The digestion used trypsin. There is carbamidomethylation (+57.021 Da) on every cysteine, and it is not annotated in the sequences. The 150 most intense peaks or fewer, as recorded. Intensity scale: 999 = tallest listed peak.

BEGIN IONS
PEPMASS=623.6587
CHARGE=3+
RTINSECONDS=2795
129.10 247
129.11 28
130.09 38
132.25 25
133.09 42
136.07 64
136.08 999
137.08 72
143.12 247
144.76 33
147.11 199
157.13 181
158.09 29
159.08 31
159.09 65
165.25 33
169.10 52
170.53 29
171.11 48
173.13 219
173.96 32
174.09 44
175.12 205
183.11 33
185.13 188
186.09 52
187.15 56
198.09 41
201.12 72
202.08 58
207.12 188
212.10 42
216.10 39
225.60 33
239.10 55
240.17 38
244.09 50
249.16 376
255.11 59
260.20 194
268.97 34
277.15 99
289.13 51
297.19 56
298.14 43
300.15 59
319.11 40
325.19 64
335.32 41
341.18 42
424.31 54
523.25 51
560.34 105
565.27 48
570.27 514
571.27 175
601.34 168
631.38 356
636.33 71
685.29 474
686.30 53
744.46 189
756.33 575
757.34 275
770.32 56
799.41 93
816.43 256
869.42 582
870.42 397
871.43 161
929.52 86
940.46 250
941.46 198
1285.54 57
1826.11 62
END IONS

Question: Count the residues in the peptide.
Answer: Number of residues: 17.

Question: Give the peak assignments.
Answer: Y immonium at 136.08, y7 at 869.42, y6 at 756.33, y4 at 570.27, y5 at 685.29, y7 iso1 at 870.42, a2 at 249.16, y6 iso1 at 757.34, b8 at 816.43, y8 at 940.46, IG-CO internal at 143.12, y1 at 175.12, y8 iso1 at 941.46, IA internal at 185.13, IA-CO internal at 157.13, y4 iso1 at 571.27, b6 at 601.34, y7 iso2 at 871.43, b2 at 277.15, b8-NH3 at 799.41, b9 at 929.52, Y immonium iso1 at 137.08, IGPG internal at 325.19, LAD internal at 300.15, y5 iso1 at 686.30, y2-NH3 at 289.13, IG internal at 171.11, GPG internal at 212.10, TN-H2O internal at 198.09, TN internal at 216.10, y1-NH3 at 158.09, R immonium at 129.11

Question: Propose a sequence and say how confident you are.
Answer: YIGPGITNIALADYTMR (confidence 0.99)

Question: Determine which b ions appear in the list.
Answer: b2, b6, b8 and b9.

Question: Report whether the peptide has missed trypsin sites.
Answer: None were missed.